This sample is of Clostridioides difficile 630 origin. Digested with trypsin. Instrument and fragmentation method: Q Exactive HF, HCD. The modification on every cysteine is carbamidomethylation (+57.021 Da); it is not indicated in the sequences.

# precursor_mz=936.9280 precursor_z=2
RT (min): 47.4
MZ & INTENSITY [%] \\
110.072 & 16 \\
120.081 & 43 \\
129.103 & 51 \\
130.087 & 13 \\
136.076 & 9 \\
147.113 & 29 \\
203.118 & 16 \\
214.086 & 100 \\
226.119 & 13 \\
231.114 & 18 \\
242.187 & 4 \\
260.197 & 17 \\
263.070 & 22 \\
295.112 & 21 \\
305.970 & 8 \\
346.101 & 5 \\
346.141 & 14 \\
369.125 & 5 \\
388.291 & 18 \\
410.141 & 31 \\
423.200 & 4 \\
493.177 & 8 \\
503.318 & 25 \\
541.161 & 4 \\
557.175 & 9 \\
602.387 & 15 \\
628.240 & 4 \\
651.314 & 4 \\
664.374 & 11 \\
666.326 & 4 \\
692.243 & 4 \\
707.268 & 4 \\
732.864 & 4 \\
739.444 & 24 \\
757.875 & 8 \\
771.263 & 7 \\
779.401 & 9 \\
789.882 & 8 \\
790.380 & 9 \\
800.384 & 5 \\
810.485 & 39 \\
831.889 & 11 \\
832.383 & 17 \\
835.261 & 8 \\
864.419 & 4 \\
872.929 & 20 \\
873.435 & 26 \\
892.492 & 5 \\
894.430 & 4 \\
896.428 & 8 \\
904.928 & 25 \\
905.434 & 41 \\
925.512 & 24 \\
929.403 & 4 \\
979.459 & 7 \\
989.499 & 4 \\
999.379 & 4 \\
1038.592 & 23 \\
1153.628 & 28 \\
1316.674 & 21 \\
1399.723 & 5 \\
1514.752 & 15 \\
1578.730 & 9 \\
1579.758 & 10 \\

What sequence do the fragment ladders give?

The precursor has m/z 936.9280 and charge 2+, which gives a neutral mass of 1871.841 Da.

y-ion series, C-terminus onward, starting at 19.018 (water plus a proton):
y1 147.113: +128.095 = K
y2 260.197: +113.084 = L/I
y3 388.291: +128.094 = K
y4 503.318: +115.027 = D
y5 602.387: +99.069 = V
y6 739.444: +137.057 = H
y7 810.485: +71.041 = A
y8 925.512: +115.027 = D
y9 1038.592: +113.080 = L/I
y10 1153.628: +115.036 = D
y11 1316.674: +163.046 = Y
y13 1578.730: +262.056 = a gap, perhaps D + M(+15.99)
MH+ exceeds the last y ion by 294.12, corresponding to a gap, perhaps F + F, or F + M(+15.99), or M + Y

b fragments, read from the N-terminus, starting with one proton (1.007):
b2 295.112: +294.105 = a gap, perhaps F + M(+15.99), or M + Y
b3 410.141: +115.029 = D
b4 557.175: +147.034 = M(+15.99)
b6 835.261: +278.086 = a gap, perhaps D + Y, or M + M(+15.99)

Putting the steps together: [294.105]DM[Oxidation]YDLDAHVDKLK. This is not a full sequence. Leu and Ile weigh the same, so both are written L.

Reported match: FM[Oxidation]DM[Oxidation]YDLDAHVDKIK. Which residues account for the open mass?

FM[Oxidation] weighs 294.104, for the gap of 294.105.
Its calculated mass is 1871.843 Da, and the precursor gives 1871.841.

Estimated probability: 99%
Annotated peaks: 110.072 = immonium H, 120.081 = immonium F, 129.103 = y(1)-H2O, 130.087 = y(1)-NH3, 136.076 = immonium Y, 147.113 = y(1), 231.114 = b(2)-CH4SO, 242.187 = y(2)-H2O, 260.197 = y(2), 263.070 = int M[Oxidation]D, 295.112 = b(2), 346.141 = b(3)-CH4SO, 388.291 = y(3), 410.141 = b(3), 423.200 = int DAHV, 493.177 = b(4)-CH4SO, 503.318 = y(4), 541.161 = int DM[Oxidation]YD, 557.175 = b(4), 602.387 = y(5), 739.444 = y(6), 757.875 = y(13)-CH4SO^2+, 771.263 = b(6)-CH4SO, 789.882 = y(13)^2+, 790.380 = y(13)^2+ M+1, 810.485 = y(7), 835.261 = b(6), 904.928 = precursor-CH4SO^2+, 905.434 = precursor-CH4SO^2+ M+1, 925.512 = y(8), 999.379 = b(8)-CH4SO, 1038.592 = y(9), 1153.628 = y(10), 1316.674 = y(11), 1399.723 = y(12)-CH4SO, 1514.752 = y(13)-CH4SO, 1578.730 = y(13)